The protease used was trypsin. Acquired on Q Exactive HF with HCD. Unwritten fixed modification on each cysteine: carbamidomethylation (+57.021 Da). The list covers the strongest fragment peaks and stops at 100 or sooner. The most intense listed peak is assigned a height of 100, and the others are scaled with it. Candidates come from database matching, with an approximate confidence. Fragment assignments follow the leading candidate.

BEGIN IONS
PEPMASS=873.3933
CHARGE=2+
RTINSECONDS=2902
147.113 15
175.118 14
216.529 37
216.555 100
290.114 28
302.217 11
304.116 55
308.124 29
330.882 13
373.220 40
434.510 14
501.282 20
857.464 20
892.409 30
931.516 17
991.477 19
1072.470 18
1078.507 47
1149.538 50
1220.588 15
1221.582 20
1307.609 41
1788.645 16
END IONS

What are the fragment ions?
175.118 y1, 373.220 y3, 501.282 y4, 892.409 y7, 991.477 y8, 1078.507 y9, 1149.538 y10, 1220.588 y11, 1307.609 y12, 308.124 b3, 290.114 b3-H2O, 1221.582 y11 13C

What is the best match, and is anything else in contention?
{"YSGMSAASVDFEQPTR": 0.99}